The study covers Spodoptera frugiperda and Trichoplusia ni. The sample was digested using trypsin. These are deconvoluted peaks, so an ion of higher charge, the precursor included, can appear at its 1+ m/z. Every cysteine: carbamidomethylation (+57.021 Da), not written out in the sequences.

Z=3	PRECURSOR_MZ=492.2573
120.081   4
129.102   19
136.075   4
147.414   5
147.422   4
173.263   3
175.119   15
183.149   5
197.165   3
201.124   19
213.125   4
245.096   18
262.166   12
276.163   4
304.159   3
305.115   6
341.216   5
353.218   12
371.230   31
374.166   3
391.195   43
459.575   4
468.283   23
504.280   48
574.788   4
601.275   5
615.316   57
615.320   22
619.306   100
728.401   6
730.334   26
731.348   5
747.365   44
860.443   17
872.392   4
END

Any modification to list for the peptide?
Reportable modification: yes; oxidation on M5.

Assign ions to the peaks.
175.119	y1 +R
304.159	y2 +E
391.195	y3 +S
504.280	y4 +I
619.306	y5 +D
747.365	y6 +Q
860.443	y7 +I
371.230	b3 +KIE
468.283	b4 +P
615.316	b5 +M(ox)
728.401	b6 +I
374.166	y3-NH3
730.334	y6-NH3
353.218	b3-H2O
201.124	internal IS
245.096	internal PM(ox)

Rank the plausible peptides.
- KIEPM(ox)IQDISER: 99%